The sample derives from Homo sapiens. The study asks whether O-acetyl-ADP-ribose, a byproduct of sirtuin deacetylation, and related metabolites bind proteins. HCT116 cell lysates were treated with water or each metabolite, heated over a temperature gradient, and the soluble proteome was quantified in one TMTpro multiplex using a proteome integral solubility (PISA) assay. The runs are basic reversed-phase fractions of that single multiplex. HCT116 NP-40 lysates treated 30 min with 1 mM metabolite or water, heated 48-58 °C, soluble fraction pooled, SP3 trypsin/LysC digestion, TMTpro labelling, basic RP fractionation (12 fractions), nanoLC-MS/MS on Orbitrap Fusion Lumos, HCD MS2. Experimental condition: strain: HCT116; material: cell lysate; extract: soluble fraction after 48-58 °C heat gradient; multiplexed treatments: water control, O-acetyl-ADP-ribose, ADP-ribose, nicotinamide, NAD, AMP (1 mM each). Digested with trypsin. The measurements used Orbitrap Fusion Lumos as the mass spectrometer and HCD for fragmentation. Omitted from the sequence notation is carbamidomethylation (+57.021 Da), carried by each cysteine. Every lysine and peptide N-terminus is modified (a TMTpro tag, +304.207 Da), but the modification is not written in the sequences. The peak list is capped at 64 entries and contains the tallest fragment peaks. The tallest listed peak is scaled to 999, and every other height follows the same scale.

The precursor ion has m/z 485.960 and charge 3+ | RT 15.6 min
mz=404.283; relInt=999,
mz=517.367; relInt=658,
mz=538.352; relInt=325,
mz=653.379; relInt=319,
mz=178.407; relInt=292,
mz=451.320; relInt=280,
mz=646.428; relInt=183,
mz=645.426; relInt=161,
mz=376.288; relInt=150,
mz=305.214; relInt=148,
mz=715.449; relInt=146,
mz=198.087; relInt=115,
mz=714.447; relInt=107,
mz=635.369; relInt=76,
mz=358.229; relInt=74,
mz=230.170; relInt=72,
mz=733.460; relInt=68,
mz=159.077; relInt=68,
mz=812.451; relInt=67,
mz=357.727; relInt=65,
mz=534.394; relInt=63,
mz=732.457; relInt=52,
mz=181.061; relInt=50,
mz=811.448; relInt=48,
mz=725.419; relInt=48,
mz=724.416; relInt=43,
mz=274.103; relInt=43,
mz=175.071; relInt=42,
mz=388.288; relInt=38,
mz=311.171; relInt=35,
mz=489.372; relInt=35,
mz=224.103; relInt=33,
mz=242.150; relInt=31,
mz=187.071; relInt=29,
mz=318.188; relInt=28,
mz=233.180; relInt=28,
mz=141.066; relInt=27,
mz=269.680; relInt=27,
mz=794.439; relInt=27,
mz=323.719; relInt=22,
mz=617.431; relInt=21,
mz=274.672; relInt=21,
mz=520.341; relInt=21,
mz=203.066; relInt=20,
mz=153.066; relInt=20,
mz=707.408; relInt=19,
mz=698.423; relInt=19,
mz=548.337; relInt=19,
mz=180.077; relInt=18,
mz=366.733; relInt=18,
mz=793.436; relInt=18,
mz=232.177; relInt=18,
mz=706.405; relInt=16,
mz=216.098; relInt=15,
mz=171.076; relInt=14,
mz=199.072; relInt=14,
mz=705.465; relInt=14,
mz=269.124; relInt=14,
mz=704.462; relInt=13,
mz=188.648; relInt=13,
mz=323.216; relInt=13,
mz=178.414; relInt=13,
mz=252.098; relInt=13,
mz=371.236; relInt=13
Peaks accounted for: {"internal SA-H2O": 141.066, "internal SA": 159.077, "internal DS-CO": 175.071, "internal AD": 187.071, "internal QS-H2O": 198.087, "internal DS": 203.066, "internal QS": 216.098, "internal IQ": 242.150, "y2++": 269.680, "internal SAD": 274.103, "cleaved tag": 305.214, "y3-H2O++": 318.188, "a1": 376.288, "b1": 404.283, "y1": 451.320, "a2": 489.372, "b2": 517.367, "y2-H2O": 520.341, "y2": 538.352, "a3": 617.431, "y3-H2O": 635.369, "b3": 645.426, "y3": 653.379, "a4": 704.462, "y4-H2O": 706.405, "b4-H2O": 714.447, "y4": 724.416, "b4": 732.457, "y5-H2O": 793.436, "y5": 811.448}
Match: VIQSADSK 99%
Modified residues: only the fixed ones | Calculated mass: 1454.8590 Da | Bonds covered: 7 of 7 | Taxon: Homo sapiens | Neutral mass: 1454.858 Da | Stretches of unproven order: none